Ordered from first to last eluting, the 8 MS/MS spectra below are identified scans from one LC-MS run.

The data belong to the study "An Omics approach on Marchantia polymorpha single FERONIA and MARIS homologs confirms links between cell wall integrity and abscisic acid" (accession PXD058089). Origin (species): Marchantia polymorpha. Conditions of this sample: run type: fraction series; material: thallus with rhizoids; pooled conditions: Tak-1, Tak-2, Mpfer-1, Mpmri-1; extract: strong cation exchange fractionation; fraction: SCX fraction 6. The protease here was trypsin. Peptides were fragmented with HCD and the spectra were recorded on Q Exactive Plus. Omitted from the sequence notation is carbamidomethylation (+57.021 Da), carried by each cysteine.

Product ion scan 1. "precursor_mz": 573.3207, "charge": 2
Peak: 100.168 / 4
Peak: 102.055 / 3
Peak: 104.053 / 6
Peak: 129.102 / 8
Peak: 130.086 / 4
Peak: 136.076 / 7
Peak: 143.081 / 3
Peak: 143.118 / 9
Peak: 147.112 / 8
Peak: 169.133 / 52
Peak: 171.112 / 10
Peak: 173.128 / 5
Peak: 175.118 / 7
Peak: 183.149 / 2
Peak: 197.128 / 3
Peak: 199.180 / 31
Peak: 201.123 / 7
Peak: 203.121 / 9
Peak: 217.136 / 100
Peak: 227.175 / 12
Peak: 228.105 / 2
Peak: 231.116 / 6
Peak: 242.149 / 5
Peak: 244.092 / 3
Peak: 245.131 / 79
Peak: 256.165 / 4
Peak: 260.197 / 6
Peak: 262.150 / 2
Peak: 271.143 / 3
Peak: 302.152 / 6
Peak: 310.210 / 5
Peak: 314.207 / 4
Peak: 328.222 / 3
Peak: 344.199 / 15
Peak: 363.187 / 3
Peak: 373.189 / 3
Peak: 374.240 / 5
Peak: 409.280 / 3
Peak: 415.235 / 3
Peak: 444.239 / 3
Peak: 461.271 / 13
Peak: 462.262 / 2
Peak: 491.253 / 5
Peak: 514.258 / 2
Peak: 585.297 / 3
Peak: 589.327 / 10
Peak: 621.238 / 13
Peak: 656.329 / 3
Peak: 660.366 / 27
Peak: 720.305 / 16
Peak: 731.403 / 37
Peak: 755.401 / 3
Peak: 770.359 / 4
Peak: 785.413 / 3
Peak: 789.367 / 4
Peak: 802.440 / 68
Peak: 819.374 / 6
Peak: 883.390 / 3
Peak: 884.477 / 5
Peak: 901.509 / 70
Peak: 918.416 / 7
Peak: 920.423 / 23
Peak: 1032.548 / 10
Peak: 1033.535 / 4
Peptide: IMVAAAQSNLK
Reliability: 0.99
Mods: none | Protein match: Aldehyde dehydrogenase domain-containing protein (AXG93_3825s1230, A0A176W9A7) | Organism: Marchantia polymorpha
Peak annotations: 147.11 (y1) | 260.20 (y2) | 374.24 (y3) | 461.27 (y4) | 589.33 (y5) | 660.37 (y6) | 731.40 (y7) | 802.44 (y8) | 901.51 (y9) | 1032.55 (y10) | 245.13 (b2) | 344.20 (b3) | 415.24 (b4) | 129.10 (y1-H2O) | 130.09 (y1-NH3) | 785.41 (y8-NH3) | 884.48 (y9-NH3) | 217.14 (a2) | 143.08 (int AA) | 143.12 (int VA-CO) | 171.11 (int VA) | 203.12 (int MV-CO) | 231.12 (int MV) | 242.15 (int VAA) | 302.15 (int MVA) | 373.19 (int MVAA) | 104.05 (imm M)

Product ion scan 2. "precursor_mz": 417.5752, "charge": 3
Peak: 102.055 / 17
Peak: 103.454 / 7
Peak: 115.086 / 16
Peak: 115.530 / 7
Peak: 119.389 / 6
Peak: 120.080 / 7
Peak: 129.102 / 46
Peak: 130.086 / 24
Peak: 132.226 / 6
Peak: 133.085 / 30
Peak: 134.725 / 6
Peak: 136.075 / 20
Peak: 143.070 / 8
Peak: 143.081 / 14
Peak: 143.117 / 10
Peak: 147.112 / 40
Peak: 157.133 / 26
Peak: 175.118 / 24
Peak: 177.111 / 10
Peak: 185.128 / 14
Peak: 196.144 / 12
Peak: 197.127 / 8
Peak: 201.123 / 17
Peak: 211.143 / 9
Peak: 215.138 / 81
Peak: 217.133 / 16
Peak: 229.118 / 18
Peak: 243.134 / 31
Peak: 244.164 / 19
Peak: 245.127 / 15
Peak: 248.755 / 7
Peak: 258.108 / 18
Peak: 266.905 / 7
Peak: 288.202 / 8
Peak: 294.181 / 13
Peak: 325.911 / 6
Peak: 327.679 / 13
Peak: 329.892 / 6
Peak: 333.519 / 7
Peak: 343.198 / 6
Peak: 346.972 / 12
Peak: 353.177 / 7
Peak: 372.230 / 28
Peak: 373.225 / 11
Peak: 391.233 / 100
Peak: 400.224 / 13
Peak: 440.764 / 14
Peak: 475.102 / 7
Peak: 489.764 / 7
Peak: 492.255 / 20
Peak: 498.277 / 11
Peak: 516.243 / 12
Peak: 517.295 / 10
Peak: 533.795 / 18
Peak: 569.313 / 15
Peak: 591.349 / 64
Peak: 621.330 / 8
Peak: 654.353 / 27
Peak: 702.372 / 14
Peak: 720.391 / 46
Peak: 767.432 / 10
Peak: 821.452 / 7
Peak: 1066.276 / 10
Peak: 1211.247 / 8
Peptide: IAADLLHEQLK
Reliability: 0.99
Mods: none
Peak annotations: 147.11 (y1) | 517.30 (y4) | 654.35 (y5) | 327.68 (y5^2) | 767.43 (y6) | 440.76 (y7^2) | 498.28 (y8^2) | 533.80 (y9^2) | 569.31 (y10^2) | 185.13 (b2) | 129.10 (y1-H2O) | 130.09 (y1-NH3) | 489.76 (y8-NH3^2) | 353.18 (b4-H2O) | 157.13 (a2) | 258.11 (int AAD) | 102.06 (imm E)

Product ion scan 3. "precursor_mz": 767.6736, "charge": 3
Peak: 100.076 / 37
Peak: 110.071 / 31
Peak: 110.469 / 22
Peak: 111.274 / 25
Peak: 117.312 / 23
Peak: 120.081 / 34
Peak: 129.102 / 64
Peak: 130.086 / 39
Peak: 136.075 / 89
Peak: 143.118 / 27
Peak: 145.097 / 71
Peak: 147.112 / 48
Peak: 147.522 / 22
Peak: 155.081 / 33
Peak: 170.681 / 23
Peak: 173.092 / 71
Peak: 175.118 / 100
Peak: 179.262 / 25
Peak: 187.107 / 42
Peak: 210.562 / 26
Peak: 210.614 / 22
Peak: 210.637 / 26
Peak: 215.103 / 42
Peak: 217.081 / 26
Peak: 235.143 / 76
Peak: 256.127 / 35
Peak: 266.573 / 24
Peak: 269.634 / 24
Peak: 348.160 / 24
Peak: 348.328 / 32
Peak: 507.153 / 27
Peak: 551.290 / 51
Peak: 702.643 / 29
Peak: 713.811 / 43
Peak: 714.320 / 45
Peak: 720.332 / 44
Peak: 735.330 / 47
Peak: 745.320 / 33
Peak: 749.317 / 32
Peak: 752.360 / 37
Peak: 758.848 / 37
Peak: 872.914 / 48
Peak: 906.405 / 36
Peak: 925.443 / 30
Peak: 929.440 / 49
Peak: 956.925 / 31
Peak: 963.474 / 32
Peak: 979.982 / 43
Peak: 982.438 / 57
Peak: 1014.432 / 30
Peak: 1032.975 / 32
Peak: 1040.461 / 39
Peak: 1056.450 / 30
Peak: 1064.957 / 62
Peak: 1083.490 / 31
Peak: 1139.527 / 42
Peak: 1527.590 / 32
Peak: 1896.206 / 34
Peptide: ATTDTNEEYHVDQVM(+15.99)FATGR
Reliability: 0.90
Mods: oxidation on M15
Peak annotations: 175.12 (y1) | 551.29 (y5) | 925.44 (y8) | 1040.46 (y9) | 1139.53 (y10) | 720.33 (y12^2) | 906.41 (y15^2) | 956.93 (y16^2) | 1014.43 (y17^2) | 1064.96 (y18^2) | 173.09 (b2) | 982.44 (y17-CH4SO^2) | 1056.45 (y18-NH3^2) | 155.08 (b2-H2O) | 256.13 (b3-H2O) | 145.10 (a2) | 110.07 (imm H) | 120.08 (imm F) | 136.08 (imm Y)

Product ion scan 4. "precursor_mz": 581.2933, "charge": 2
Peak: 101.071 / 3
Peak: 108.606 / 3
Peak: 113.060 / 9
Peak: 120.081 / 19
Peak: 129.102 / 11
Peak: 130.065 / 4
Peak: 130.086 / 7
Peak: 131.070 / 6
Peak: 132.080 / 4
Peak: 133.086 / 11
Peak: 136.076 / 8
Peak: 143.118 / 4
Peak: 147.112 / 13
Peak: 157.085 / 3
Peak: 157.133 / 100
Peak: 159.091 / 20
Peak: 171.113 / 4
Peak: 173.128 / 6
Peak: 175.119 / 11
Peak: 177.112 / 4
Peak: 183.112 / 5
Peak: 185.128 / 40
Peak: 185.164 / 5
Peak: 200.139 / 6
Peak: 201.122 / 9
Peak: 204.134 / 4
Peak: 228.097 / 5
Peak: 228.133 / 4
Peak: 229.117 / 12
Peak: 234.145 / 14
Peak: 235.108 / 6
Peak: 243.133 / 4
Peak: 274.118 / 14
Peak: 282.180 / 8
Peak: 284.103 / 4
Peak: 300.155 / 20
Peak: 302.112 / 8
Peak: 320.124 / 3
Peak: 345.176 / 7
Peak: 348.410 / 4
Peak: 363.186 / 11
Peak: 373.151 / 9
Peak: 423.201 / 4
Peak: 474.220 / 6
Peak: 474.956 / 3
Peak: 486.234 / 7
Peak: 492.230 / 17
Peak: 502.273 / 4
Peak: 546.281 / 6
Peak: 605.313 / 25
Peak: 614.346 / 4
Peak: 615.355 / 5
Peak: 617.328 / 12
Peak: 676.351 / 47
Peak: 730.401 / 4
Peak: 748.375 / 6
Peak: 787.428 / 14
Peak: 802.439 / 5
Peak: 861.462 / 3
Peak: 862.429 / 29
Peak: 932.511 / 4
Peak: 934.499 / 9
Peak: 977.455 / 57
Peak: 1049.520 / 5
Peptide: ALDWAIEESK
Reliability: 0.99
Mods: none | Protein match: Clp R domain-containing protein (AXG93_1467s1190, A0A176WK36) | Organism: Marchantia polymorpha
Peak annotations: 147.11 (y1) | 234.15 (y2) | 363.19 (y3) | 492.23 (y4) | 605.31 (y5) | 676.35 (y6) | 862.43 (y7) | 977.46 (y8) | 185.13 (b2) | 300.16 (b3) | 486.23 (b4) | 129.10 (y1-H2O) | 130.09 (y1-NH3) | 345.18 (y3-H2O) | 474.22 (y4-H2O) | 423.20 (y7-NH3^2) | 157.13 (a2) | 201.12 (int LD-CO) | 229.12 (int LD) | 243.13 (int IE) | 274.12 (int DW-CO) | 302.11 (int DW) | 373.15 (int DWA) | 159.09 (imm W)

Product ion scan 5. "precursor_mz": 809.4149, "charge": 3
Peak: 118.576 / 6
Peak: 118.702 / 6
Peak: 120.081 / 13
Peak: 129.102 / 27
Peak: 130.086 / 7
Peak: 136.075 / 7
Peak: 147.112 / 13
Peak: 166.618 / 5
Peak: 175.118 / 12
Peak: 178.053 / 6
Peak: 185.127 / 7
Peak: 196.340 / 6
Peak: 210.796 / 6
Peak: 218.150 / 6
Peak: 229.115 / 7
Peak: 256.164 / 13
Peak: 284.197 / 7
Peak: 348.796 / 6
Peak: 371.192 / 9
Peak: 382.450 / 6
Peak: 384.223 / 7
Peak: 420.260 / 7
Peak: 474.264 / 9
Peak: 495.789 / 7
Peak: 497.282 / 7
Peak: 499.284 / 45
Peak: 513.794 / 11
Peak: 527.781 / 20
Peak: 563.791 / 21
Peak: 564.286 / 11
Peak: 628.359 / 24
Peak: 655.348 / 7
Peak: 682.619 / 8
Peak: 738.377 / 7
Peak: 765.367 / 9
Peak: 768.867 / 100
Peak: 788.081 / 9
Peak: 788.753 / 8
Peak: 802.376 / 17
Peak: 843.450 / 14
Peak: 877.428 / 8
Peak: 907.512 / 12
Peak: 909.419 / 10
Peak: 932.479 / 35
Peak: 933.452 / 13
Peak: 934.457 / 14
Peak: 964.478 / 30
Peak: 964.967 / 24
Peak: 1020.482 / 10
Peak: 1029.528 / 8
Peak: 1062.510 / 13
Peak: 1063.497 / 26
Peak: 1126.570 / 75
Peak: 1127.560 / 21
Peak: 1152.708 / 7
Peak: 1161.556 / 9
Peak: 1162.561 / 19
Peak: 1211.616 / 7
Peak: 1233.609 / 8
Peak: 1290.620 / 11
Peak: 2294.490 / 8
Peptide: KQEIPPTLM(+15.99)VM(+15.99)PGESQPEALAK
Reliability: 0.90
Mods: oxidation on M9 and oxidation on M11
Peak annotations: 147.11 (y1) | 218.15 (y2) | 628.36 (y6) | 843.45 (y8) | 1029.53 (y10) | 1126.57 (y11) | 563.79 (y11^2) | 964.48 (y18^2) | 499.28 (b4) | 907.51 (b8) | 527.78 (b9^2) | 129.10 (y1-H2O) | 130.09 (y1-NH3) | 932.48 (y18-CH4SO^2) | 120.08 (b2-H2O^2) | 788.08 (parent-CH4SO^3) | 256.16 (int ALA) | 371.19 (int QEI) | 655.35 (int PPTLM(+15.99)V)

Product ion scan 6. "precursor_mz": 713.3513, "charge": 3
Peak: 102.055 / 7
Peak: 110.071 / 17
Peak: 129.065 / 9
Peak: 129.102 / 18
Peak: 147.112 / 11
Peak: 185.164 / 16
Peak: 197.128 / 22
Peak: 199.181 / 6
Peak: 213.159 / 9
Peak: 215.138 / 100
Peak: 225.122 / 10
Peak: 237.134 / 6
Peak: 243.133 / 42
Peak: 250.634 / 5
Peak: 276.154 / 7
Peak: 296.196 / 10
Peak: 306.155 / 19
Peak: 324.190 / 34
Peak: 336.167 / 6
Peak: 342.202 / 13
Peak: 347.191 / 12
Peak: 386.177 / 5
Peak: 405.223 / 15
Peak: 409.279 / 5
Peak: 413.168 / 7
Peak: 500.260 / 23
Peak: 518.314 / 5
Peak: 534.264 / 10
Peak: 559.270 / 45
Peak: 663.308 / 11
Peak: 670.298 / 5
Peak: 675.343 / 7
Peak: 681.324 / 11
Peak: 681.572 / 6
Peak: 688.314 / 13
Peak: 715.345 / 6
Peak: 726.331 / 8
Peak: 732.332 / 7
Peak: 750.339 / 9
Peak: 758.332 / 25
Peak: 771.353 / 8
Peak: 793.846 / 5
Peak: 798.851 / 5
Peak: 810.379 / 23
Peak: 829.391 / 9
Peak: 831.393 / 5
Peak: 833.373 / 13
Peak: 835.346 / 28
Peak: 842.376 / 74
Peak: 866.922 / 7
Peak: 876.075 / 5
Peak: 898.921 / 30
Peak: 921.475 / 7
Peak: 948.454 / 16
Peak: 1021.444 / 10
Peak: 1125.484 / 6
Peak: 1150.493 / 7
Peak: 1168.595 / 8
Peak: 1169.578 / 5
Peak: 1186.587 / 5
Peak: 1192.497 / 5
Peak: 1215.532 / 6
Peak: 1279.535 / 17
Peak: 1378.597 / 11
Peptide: EIVLPAHVEESVM(+15.99)EPDAEK
Reliability: 0.99
Mods: oxidation on M13 | Protein match: Uncharacterized protein (AXG93_2381s1380, A0A176VQ56) | Organism: Marchantia polymorpha
Peak annotations: 147.11 (y1) | 276.15 (y2) | 347.19 (y3) | 559.27 (y5) | 688.31 (y6) | 835.35 (y7) | 1021.44 (y9) | 1150.49 (y10) | 1279.54 (y11) | 1378.60 (y12) | 758.33 (y13^2) | 793.85 (y14^2) | 842.38 (y15^2) | 898.92 (y16^2) | 948.45 (y17^2) | 243.13 (b2) | 342.20 (b3) | 129.10 (y1-H2O) | 670.30 (y6-H2O) | 771.35 (y7-CH4SO) | 1215.53 (y11-CH4SO) | 726.33 (y13-CH4SO^2) | 810.38 (y15-CH4SO^2) | 833.37 (y15-H2O^2) | 866.92 (y16-CH4SO^2) | 225.12 (b2-H2O) | 324.19 (b3-H2O) | 102.06 (a1) | 215.14 (a2) | 185.16 (int IV-CO) | 213.16 (int IV) | 237.13 (int HV) | 306.16 (int PAH) | 405.22 (int PAHV) | 413.17 (int EPDA) | 534.26 (int PAHVE) | 663.31 (int PAHVEE) | 110.07 (imm H)

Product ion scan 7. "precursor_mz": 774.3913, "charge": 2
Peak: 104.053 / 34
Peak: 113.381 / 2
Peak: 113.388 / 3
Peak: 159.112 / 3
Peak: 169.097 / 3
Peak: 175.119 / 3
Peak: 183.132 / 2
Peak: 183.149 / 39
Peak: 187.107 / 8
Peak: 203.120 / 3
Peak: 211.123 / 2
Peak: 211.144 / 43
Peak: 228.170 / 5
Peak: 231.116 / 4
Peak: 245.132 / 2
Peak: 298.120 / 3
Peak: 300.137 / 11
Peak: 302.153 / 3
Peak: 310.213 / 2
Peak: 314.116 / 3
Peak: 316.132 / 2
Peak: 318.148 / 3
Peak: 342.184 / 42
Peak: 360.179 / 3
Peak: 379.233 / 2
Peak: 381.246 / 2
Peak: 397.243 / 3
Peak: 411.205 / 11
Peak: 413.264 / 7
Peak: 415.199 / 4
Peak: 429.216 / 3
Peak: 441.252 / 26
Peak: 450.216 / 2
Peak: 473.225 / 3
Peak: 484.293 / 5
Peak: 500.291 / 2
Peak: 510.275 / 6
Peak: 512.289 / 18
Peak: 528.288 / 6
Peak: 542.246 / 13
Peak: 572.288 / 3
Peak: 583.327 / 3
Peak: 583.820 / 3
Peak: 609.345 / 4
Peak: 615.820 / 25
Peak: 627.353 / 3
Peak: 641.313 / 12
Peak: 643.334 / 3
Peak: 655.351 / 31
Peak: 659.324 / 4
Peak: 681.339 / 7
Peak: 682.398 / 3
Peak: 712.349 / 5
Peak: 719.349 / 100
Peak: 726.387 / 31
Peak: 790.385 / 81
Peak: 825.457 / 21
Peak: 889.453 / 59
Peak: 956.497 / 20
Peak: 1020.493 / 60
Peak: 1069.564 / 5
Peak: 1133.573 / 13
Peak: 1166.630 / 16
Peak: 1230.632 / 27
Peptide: VSMPIMVAPTAM(+15.99)QR
Reliability: 0.99
Mods: oxidation on M12
Peak annotations: 175.12 (y1) | 450.22 (y3) | 719.35 (y6) | 790.39 (y7) | 889.45 (y8) | 1020.49 (y9) | 1133.57 (y10) | 1230.63 (y11) | 615.82 (y11^2) | 681.34 (y12^2) | 187.11 (b2) | 318.15 (b3) | 415.20 (b4) | 528.29 (b5) | 659.32 (b6) | 655.35 (y6-CH4SO) | 726.39 (y7-CH4SO) | 825.46 (y8-CH4SO) | 956.50 (y9-CH4SO) | 1166.63 (y11-CH4SO) | 583.82 (y11-CH4SO^2) | 169.10 (b2-H2O) | 300.14 (b3-H2O) | 510.28 (b5-H2O) | 641.31 (b6-H2O) | 159.11 (a2) | 500.29 (a5) | 183.15 (int PI-CO) | 203.12 (int MV-CO) | 211.14 (int PI) | 231.12 (int MV) | 245.13 (int IM) | 298.12 (int SMP-H2O) | 302.15 (int MVA) | 316.13 (int SMP) | 342.18 (int MPI) | 429.22 (int SMPI) | 441.25 (int PIMV) | 473.23 (int MPIM) | 512.29 (int PIMVA) | 609.35 (int PIMVAP) | 104.05 (imm M)

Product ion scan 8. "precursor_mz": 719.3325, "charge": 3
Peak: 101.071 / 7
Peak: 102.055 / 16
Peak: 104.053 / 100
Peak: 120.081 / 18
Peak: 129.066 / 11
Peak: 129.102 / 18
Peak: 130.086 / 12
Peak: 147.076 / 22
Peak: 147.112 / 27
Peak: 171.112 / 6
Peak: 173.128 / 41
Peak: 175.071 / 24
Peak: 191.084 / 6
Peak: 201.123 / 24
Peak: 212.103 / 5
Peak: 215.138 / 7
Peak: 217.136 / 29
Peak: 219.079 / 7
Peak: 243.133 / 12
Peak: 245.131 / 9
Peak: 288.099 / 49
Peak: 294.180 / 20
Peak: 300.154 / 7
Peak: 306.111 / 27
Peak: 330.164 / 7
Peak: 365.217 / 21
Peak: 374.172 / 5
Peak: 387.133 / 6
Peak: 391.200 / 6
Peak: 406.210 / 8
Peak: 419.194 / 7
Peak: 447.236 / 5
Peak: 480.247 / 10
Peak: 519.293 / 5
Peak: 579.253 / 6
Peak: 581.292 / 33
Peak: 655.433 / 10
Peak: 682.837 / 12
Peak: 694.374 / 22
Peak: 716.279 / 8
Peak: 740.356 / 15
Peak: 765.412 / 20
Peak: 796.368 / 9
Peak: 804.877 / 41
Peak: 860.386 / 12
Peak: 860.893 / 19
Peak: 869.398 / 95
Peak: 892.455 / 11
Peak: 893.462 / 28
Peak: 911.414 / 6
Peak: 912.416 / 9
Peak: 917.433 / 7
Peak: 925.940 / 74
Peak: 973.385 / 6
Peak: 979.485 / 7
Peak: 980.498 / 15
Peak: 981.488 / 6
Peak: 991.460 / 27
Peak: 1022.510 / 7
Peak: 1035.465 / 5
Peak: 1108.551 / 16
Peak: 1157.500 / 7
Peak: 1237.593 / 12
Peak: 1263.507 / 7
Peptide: SSMLEEDRADEQAITDAFK
Reliability: 0.99
Mods: none
Peak annotations: 147.11 (y1) | 294.18 (y2) | 365.22 (y3) | 480.25 (y4) | 581.29 (y5) | 694.37 (y6) | 765.41 (y7) | 893.46 (y8) | 447.24 (y8^2) | 1022.51 (y9) | 682.84 (y12^2) | 740.36 (y13^2) | 804.88 (y14^2) | 869.40 (y15^2) | 925.94 (y16^2) | 991.46 (y17^2) | 175.07 (b2) | 306.11 (b3) | 419.19 (b4) | 1263.51 (b11) | 129.10 (y1-H2O) | 130.09 (y1-NH3) | 796.37 (y14-NH3^2) | 860.39 (y15-H2O^2) | 917.43 (y16-NH3^2) | 288.10 (b3-H2O) | 147.08 (a2) | 391.20 (a4) | 191.08 (int SM-CO) | 215.14 (int IT) | 217.14 (int ML-CO) | 219.08 (int SM) | 243.13 (int LE) | 245.13 (int ML) | 374.17 (int MLE) | 101.07 (imm Q) | 102.06 (imm E) | 104.05 (imm M) | 120.08 (imm F) | 860.89 (y15-H2O^2+i)
Looks chimeric with: SLEGASPFEIMQK, charge 2, m/z 718.86; its peaks: 201.12 (b2) | 330.16 (b3) | 406.21 (y3) | 519.29 (y4) | 892.46 (y7) | 979.49 (y8)